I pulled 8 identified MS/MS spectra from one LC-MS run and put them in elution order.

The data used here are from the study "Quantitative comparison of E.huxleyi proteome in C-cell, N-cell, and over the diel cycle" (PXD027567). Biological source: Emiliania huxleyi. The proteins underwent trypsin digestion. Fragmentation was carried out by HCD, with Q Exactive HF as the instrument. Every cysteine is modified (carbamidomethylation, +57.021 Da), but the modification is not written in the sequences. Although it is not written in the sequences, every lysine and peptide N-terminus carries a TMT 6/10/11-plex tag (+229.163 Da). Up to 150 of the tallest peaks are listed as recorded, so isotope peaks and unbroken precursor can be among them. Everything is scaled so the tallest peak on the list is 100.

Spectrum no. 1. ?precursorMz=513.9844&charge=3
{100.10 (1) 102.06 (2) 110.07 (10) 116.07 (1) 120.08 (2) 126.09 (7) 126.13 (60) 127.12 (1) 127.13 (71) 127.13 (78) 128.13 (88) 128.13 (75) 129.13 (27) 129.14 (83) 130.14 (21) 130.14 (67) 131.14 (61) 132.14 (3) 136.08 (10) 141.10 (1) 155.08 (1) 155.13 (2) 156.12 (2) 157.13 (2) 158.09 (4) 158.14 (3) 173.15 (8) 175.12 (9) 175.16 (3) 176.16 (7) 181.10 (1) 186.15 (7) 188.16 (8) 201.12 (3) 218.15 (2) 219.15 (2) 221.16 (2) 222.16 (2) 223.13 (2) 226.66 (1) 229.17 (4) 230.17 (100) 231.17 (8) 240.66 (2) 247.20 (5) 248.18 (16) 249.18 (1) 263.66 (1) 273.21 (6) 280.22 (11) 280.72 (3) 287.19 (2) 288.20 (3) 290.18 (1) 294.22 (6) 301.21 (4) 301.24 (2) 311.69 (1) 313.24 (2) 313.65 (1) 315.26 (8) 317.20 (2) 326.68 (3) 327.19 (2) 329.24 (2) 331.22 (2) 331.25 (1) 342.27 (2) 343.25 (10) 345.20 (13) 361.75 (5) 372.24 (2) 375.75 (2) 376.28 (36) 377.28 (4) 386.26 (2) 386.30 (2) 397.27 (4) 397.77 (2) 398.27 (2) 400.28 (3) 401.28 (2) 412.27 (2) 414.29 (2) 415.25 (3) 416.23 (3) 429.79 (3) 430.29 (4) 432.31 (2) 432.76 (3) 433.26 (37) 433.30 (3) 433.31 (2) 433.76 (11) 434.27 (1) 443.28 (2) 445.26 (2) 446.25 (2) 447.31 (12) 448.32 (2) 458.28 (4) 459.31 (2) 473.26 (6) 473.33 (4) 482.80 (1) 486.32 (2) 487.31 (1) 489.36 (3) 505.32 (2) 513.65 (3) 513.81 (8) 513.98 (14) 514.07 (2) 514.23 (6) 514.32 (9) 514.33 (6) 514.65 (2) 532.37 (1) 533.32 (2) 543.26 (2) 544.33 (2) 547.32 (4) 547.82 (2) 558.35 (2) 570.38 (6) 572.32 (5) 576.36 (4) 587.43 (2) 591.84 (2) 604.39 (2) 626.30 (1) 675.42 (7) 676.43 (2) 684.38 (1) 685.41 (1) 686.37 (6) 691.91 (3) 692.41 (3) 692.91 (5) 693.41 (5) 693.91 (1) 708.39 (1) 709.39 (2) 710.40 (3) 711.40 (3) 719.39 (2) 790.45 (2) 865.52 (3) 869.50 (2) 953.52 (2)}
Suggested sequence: KYDVEAK (very high)
Mods: only the fixed ones; Measured neutral mass: 1538.931 Da
Annotation: whole tag at 230.17, reporter at 128.13, reporter at 129.14, reporter at 127.13, reporter at 128.13, reporter at 127.13, reporter at 130.14, reporter at 131.14, reporter at 126.13, b3(2+) at 433.26, y1 at 376.28, reporter at 129.13, reporter at 130.14, p(3+) at 513.98, y2 at 447.31, b3(2+) M+1 at 433.76, imm(Y) at 136.08, p(3+) M+1 at 514.32, whole tag M+1 at 231.17, y4 at 675.42, b1(2+) at 294.22, y3 at 576.36, b5(2+) at 547.32, y2-17 at 430.29, y1 M+1 at 377.28, b3 at 865.52, reporter M+1 at 132.14, y2 M+1 at 448.32, y6 at 953.52, y3-18 at 558.35, p(3+) M+2 at 514.65, y4 M+1 at 676.43, b2(2+) at 375.75, b5(2+) M+1 at 547.82, b1 at 587.43, y5 at 790.45, imm(E) at 102.06, b4(2+) at 482.80, b3(2+) M+2 at 434.27, reporter at 127.12

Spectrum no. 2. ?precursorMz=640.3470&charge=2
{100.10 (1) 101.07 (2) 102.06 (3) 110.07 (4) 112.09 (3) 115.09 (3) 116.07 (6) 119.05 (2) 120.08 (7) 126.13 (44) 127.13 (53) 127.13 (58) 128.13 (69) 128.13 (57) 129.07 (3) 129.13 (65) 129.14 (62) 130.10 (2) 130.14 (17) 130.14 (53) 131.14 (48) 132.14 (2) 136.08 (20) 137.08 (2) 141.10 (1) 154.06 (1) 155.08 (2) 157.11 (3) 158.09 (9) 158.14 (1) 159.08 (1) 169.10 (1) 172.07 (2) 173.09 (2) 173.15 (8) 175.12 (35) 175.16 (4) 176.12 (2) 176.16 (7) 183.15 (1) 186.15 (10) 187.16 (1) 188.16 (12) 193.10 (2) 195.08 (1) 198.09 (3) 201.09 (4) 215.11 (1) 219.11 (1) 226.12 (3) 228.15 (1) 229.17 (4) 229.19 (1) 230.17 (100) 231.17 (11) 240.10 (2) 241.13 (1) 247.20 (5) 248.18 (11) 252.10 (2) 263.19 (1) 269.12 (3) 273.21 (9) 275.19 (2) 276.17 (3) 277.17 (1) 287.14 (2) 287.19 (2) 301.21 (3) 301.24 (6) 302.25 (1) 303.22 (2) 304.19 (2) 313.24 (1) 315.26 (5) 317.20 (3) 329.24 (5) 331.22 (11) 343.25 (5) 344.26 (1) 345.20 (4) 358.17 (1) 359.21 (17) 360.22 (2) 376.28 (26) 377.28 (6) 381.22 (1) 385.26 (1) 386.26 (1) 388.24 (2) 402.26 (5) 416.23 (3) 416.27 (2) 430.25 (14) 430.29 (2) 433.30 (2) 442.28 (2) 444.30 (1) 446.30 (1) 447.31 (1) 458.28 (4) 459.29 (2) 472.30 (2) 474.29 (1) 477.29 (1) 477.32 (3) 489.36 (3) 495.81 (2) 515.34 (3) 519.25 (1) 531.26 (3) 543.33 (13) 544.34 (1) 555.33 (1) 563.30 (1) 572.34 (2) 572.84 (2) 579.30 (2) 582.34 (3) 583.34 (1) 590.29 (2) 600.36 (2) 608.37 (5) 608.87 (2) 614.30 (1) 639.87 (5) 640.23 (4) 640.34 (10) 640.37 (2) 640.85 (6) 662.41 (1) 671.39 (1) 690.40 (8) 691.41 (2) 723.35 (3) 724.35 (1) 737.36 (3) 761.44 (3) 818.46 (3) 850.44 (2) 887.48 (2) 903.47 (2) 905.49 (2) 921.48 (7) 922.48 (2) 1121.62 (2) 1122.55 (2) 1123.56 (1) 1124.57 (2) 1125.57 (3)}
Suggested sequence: EALFAGSAER (very high)
Mods: only the fixed ones; Measured neutral mass: 1278.679 Da
Annotation: whole tag at 230.17, reporter at 128.13, reporter at 129.13, reporter at 129.14, reporter at 127.13, reporter at 128.13, reporter at 127.13, reporter at 130.14, reporter at 131.14, reporter at 126.13, y1 at 175.12, reporter at 130.14, b1 at 359.21, b2 at 430.25, b3 at 543.33, a1 at 331.22, whole tag M+1 at 231.17, p(2+) at 640.34, y1-17 at 158.09, b4 at 690.40, y9 at 921.48, imm(F) at 120.08, p(2+) M+1 at 640.85, a2 at 402.26, imm(R-17) at 112.09, b5 at 761.44, b6 at 818.46, a3 at 515.34, y1-18 at 157.11, imm(E) at 102.06, y7 at 737.36, reporter M+1 at 132.14, y6 at 590.29, b7-18 at 887.48, y9-18 at 903.47, b7 at 905.49, y9 M+1 at 922.48, y8 at 850.44, y2-17 at 287.14, y1 M+1 at 176.12, b4 M+1 at 691.41, b1 M+1 at 360.22, b3 M+1 at 544.34, a4 at 662.41, y5 at 519.25, y3-17 at 358.17
Likely also present: EGYSGYGAEQGM(ox)GPLR/3 at m/z 639.64, with y3 at 385.26, b2 at 416.23, y4 at 442.28, b3 at 579.30, b5 at 723.35

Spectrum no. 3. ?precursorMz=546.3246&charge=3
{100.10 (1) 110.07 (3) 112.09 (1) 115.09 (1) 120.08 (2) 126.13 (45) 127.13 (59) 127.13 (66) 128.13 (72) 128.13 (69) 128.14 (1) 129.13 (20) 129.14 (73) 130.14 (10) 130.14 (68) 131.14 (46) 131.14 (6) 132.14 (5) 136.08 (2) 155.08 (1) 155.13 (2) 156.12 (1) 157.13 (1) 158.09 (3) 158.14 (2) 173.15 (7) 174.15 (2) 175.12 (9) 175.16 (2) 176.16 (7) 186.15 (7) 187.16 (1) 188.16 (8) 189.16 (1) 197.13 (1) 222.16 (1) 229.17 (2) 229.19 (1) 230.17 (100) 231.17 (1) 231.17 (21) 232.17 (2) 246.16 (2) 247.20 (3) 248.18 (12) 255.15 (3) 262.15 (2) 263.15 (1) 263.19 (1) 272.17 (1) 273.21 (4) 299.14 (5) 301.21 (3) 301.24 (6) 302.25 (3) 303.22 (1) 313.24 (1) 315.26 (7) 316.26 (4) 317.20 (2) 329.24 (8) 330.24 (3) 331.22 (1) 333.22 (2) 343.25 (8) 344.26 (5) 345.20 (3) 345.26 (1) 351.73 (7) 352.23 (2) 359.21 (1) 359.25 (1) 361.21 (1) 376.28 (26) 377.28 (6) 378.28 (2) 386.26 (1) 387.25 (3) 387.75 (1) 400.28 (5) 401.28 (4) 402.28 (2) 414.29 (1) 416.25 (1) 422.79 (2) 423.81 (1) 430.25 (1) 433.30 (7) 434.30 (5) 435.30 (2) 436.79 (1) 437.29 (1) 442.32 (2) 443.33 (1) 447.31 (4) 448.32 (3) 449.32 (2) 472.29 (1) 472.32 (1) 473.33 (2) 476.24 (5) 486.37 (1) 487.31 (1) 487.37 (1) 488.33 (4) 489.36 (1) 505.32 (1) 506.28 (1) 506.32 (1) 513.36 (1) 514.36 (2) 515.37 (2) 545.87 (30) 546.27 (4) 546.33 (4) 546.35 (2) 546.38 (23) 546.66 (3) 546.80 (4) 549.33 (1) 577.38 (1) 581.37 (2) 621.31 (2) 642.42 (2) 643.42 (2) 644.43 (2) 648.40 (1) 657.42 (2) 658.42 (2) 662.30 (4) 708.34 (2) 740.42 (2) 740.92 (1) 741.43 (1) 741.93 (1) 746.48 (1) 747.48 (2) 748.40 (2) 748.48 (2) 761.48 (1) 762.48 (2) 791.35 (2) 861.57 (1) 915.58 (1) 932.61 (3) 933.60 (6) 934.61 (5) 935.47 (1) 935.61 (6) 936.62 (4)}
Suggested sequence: MDADEIKK (high)
Mods: only the fixed ones; Measured neutral mass: 1635.952 Da
Annotation: whole tag at 230.17, reporter at 129.14, reporter at 128.13, reporter at 128.13, reporter at 130.14, reporter at 127.13, reporter at 127.13, reporter at 131.14, reporter at 126.13, y1 at 376.28, whole tag M+1 at 231.17, reporter at 129.13, reporter at 130.14, reporter at 131.14, y1 M+1 at 377.28, b2 at 476.24, reporter M+1 at 132.14, b4 at 662.30, y4(2+) at 488.33, p(3+) at 546.33, p(3+) M+1 at 546.66, whole tag M+2 at 232.17, y6(2+) at 581.37, y1 M+2 at 378.28, b5 at 791.35, a1 at 333.22, y3(2+) at 423.81, reporter at 128.14, y1-17 at 359.25, b1 at 361.21

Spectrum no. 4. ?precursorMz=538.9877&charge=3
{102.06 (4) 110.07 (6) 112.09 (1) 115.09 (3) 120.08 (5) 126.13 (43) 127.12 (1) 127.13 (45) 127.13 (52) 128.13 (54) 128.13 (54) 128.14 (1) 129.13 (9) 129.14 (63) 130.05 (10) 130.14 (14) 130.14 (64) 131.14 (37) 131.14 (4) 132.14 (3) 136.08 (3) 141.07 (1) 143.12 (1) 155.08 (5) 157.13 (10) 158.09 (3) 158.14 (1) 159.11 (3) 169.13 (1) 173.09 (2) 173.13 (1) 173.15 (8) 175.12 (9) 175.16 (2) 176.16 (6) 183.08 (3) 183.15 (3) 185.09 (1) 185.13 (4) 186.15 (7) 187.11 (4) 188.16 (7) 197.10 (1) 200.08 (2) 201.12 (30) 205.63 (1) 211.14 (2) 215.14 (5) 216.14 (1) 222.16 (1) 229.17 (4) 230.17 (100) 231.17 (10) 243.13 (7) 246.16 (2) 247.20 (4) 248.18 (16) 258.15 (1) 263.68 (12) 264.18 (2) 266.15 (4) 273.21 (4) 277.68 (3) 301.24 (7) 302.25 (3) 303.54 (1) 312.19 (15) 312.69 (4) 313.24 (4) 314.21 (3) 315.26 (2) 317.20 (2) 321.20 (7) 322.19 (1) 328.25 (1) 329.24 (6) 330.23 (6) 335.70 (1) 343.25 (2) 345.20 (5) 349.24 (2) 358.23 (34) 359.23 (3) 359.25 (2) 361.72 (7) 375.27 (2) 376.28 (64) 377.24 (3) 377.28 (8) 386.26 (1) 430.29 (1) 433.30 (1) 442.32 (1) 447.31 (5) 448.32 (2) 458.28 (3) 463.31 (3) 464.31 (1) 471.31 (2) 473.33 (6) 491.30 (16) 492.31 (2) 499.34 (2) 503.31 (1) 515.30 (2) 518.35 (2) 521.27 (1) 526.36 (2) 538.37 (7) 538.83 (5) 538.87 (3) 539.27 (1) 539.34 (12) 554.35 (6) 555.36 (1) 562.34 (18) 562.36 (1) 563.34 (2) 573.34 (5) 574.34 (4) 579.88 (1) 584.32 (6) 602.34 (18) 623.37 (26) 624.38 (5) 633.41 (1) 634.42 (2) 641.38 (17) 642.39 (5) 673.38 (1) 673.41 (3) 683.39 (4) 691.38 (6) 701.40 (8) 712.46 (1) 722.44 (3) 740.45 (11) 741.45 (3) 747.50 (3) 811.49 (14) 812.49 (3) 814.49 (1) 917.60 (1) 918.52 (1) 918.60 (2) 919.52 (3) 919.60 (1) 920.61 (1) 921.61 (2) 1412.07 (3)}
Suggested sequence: QPVSVAIEADK (very high)
Mods: only the fixed ones; Measured neutral mass: 1613.941 Da
Annotation: whole tag at 230.17, y1 at 376.28, reporter at 130.14, reporter at 129.14, reporter at 128.13, reporter at 128.13, reporter at 127.13, reporter at 127.13, reporter at 126.13, reporter at 131.14, b1 at 358.23, b4-18 at 623.37, y3 at 562.34, b4 at 641.38, y2 at 491.30, reporter at 130.14, b6 at 811.49, b5 at 740.45, whole tag M+1 at 231.17, reporter at 129.13, y1 M+1 at 377.28, b3 at 554.35, y4 at 691.38, a1 at 330.23, b4-18 M+1 at 624.38, b4 M+1 at 642.39, reporter at 131.14, imm(E) at 102.06, b5-18 at 722.44, b1 M+1 at 359.23, reporter M+1 at 132.14, b5 M+1 at 741.45, b6 M+1 at 812.49, y3 M+1 at 563.34, y2 M+1 at 492.31, y2(2+) at 246.16, a3 at 526.36, y1-17 at 359.25, y4-18 at 673.38, int SVA at 258.15, a5 at 712.46, reporter at 127.12, b3 M+1 at 555.36, reporter at 128.14

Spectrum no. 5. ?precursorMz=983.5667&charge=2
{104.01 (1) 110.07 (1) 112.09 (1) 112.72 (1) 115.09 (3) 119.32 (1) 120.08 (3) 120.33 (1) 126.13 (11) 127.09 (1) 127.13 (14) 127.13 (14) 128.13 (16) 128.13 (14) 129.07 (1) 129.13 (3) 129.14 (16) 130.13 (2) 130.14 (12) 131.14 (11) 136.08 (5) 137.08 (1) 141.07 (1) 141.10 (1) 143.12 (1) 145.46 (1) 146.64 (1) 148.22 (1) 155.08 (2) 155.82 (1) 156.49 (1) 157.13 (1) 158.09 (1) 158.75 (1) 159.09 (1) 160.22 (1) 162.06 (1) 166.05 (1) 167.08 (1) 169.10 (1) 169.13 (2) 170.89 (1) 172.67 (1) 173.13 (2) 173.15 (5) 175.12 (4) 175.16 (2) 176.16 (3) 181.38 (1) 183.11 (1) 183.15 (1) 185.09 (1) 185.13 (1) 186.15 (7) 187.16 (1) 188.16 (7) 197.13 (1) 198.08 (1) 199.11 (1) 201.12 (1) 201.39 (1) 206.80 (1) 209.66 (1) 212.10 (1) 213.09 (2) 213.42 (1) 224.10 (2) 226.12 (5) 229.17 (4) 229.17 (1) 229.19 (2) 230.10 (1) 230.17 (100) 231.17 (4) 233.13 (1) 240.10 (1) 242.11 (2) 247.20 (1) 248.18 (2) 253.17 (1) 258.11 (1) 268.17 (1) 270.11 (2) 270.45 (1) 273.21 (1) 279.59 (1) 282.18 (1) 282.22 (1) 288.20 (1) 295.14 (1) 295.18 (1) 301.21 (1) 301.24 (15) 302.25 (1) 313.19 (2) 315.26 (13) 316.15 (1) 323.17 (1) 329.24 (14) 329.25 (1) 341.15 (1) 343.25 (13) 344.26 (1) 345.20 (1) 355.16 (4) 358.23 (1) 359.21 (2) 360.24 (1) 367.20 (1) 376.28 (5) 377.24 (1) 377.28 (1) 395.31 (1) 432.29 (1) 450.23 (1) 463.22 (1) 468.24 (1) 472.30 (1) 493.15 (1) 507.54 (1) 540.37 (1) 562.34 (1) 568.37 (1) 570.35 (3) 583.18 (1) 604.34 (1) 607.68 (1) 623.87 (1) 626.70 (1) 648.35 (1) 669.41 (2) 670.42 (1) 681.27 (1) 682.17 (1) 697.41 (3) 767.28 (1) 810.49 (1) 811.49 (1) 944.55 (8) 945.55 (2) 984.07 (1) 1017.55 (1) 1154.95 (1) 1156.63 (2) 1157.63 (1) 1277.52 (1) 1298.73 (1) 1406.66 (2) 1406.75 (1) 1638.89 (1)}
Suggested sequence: LPQELPDGAVIGTASLR (high)
Mods: only the fixed ones; Measured neutral mass: 1965.119 Da
Annotation: whole tag at 230.17, reporter at 128.13, reporter at 129.14, reporter at 128.13, reporter at 127.13, reporter at 127.13, b1 at 343.25, a1 at 315.26, reporter at 130.14, reporter at 126.13, reporter at 131.14, y10 at 944.55, y1 at 175.12, whole tag M+1 at 231.17, b4 at 697.41, reporter at 129.13, reporter at 130.13, a4 at 669.41, y12 at 1156.63, y10 M+1 at 945.55, b3 at 568.37, b1 M+1 at 344.26, y6 at 604.34, y1-17 at 158.09, imm(R-17) at 112.09, b5 at 810.49, b5 M+1 at 811.49, y12 M+1 at 1157.63, a4 M+1 at 670.42, y2 at 288.20, a3 at 540.37

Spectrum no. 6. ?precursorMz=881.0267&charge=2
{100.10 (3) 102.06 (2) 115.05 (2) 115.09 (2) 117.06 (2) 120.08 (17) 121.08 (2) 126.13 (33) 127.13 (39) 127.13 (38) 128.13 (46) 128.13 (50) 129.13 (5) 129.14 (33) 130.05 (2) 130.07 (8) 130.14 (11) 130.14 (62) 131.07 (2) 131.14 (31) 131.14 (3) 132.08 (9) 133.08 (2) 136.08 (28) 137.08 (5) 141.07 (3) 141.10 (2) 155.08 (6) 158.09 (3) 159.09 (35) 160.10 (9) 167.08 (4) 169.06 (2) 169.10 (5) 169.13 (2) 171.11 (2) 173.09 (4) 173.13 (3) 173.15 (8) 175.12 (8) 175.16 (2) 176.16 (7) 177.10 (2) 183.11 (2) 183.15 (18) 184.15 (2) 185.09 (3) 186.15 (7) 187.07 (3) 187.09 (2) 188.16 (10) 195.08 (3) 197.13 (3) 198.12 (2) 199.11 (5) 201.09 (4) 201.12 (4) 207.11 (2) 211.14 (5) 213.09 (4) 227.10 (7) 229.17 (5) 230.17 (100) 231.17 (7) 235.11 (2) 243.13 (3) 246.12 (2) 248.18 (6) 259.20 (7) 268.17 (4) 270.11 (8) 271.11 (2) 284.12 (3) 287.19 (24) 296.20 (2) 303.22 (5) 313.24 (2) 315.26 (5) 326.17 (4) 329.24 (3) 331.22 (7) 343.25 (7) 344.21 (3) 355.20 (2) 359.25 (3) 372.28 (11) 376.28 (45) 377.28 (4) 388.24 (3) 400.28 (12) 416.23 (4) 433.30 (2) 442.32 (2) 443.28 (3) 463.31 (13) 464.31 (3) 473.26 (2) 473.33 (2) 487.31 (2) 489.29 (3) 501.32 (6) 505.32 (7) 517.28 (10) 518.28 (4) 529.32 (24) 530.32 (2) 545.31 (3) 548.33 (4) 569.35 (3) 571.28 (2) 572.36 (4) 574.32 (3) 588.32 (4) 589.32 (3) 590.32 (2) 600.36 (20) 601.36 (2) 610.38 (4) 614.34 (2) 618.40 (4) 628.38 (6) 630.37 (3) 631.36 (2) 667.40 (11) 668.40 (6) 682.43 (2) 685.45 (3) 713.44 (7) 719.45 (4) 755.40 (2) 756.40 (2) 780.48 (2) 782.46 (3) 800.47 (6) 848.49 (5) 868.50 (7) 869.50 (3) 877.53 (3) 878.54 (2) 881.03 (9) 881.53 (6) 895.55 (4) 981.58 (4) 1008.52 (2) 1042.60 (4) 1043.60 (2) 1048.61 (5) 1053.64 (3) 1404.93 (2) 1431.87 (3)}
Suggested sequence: GLEALSLETLEK (very high)
Mods: only the fixed ones; Measured neutral mass: 1760.039 Da
Annotation: whole tag at 230.17, reporter at 130.14, reporter at 128.13, reporter at 128.13, y1 at 376.28, reporter at 127.13, reporter at 127.13, reporter at 129.14, reporter at 126.13, reporter at 131.14, b1 at 287.19, b3 at 529.32, b4 at 600.36, b2 at 400.28, a2 at 372.28, reporter at 130.14, p(2+) at 881.03, a1 at 259.20, y2 at 505.32, b5 at 713.44, whole tag M+1 at 231.17, p(2+) M+1 at 881.53, a3 at 501.32, b6 at 800.47, reporter at 129.13, y7 at 1048.61, y5 at 848.49, y1 M+1 at 377.28, y4 at 719.45, a4 at 572.36, y3 at 618.40, b8 at 1042.60, b7-18 at 895.55, b6-18 at 782.46, a5 at 685.45, reporter at 131.14, y1-17 at 359.25, imm(E) at 102.06, b3 M+1 at 530.32, b4 M+1 at 601.36, y2-18 at 487.31, b8 M+1 at 1043.60

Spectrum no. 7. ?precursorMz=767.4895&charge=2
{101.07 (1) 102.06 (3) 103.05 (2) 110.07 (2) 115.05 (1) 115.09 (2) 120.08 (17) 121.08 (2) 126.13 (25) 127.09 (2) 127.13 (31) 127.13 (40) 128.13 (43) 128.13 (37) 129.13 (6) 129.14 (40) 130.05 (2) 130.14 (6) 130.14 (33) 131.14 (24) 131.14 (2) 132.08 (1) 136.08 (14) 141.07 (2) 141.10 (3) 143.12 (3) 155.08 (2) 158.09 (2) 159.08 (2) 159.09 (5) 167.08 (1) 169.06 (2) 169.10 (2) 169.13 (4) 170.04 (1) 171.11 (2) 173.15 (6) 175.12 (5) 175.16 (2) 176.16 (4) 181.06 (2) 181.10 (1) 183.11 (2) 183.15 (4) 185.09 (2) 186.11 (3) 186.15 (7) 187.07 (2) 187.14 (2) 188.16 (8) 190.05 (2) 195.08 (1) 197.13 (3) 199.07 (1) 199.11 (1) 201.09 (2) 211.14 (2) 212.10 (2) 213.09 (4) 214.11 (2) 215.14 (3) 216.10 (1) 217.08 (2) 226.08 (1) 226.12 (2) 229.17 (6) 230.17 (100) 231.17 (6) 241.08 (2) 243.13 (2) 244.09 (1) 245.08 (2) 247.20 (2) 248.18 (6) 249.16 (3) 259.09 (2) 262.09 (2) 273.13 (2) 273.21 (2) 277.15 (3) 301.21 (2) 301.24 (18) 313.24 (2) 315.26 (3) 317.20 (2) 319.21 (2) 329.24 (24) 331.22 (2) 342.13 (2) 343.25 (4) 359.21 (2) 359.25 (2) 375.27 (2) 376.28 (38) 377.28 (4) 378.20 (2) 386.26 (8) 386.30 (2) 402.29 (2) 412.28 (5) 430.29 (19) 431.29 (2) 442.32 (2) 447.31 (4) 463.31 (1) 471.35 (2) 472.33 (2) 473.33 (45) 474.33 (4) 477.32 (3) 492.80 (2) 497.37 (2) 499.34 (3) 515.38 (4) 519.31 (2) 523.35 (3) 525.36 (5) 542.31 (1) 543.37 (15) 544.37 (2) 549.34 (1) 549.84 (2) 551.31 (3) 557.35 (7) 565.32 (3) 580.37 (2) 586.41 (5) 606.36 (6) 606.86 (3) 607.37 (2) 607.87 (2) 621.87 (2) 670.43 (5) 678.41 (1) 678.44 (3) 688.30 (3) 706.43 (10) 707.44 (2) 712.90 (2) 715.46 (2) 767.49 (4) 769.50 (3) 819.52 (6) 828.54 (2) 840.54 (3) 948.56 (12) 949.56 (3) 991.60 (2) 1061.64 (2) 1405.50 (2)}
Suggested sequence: VTLYLELPK (very high)
Mods: only the fixed ones; Measured neutral mass: 1532.964 Da
Annotation: whole tag at 230.17, y2 at 473.33, reporter at 128.13, reporter at 129.14, reporter at 127.13, y1 at 376.28, reporter at 128.13, reporter at 130.14, reporter at 127.13, reporter at 126.13, reporter at 131.14, b1 at 329.24, b2 at 430.29, a1 at 301.24, b3 at 543.37, imm(Y) at 136.08, b6 at 948.56, b4 at 706.43, whole tag M+1 at 231.17, reporter at 130.14, reporter at 129.13, b5 at 819.52, y3 at 586.41, b3-18 at 525.36, b2-18 at 412.28, y2 M+1 at 474.33, a3 at 515.38, p(2+) at 767.49, y1 M+1 at 377.28, imm(E) at 102.06, b6 M+1 at 949.56, a4 at 678.44, a2 at 402.29, int TLY at 378.20, y5 at 828.54, b7 at 1061.64, b3 M+1 at 544.37, b4 M+1 at 707.44, y4 at 715.46, b2 M+1 at 431.29, y6 at 991.60, y1-17 at 359.25, reporter at 131.14

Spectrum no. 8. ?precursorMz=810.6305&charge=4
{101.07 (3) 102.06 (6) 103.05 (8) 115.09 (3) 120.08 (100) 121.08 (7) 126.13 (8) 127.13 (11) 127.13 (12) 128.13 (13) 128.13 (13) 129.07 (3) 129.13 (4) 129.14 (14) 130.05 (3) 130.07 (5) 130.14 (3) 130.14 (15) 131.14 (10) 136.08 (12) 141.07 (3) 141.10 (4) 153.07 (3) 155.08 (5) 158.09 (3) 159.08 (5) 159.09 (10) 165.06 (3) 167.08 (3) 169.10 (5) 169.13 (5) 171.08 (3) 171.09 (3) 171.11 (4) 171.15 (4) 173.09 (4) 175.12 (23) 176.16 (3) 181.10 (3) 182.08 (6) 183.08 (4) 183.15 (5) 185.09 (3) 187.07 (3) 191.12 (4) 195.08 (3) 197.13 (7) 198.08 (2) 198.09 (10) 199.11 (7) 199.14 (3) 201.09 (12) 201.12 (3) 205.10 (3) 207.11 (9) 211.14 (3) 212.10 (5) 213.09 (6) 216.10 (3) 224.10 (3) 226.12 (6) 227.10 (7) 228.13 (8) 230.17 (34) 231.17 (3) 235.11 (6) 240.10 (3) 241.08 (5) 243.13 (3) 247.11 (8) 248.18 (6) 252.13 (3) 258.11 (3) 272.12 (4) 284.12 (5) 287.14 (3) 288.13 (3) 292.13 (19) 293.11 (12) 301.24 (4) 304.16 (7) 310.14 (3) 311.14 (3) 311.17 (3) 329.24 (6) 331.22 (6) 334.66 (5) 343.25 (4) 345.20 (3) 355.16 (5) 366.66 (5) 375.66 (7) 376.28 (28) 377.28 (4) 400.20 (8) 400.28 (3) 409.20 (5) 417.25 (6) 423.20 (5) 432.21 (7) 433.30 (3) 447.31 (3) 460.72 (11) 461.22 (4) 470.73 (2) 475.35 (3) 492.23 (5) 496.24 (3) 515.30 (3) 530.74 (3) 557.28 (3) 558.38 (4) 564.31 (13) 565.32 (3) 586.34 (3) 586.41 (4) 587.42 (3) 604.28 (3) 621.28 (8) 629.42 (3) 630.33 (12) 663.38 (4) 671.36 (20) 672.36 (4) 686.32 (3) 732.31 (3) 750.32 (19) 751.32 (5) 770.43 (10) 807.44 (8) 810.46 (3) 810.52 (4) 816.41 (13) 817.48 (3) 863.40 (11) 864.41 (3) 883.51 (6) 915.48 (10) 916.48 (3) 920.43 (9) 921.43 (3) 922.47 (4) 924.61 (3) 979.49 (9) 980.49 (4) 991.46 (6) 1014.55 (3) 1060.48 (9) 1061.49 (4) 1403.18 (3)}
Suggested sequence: DM(ox)EELGASFASASTEAEAAFGDGSVFLER (very high)
Mods: oxidation on M2; Measured neutral mass: 3238.493 Da
Annotation: imm(F) at 120.08, whole tag at 230.17, y1 at 175.12, b4 at 750.32, reporter at 130.14, reporter at 129.14, y4 at 564.31, reporter at 128.13, reporter at 128.13, reporter at 127.13, reporter at 127.13, b5 at 863.40, int GAS-18 at 198.09, reporter at 131.14, b8-18 at 1060.48, b6 at 920.43, y9 at 979.49, b3 at 621.28, y7 at 807.44, reporter at 126.13, y2 at 304.16, imm(F) M+1 at 121.08, y3 at 417.25, imm(E) at 102.06, b7 at 991.46, b2 at 492.23, b4 M+1 at 751.32, y5 at 663.38, int AEA at 272.12, b8-18 M+1 at 1061.49, reporter at 129.13, y8 at 922.47, y9 M+1 at 980.49, b4-18 at 732.31, b4-64 at 686.32, int GAS at 216.10, b1 at 345.20, y2-17 at 287.14, y1-17 at 158.09, b3-64 at 557.28, reporter at 130.14, y4 M+1 at 565.32, whole tag M+1 at 231.17, b6 M+1 at 921.43, b5 M+1 at 864.41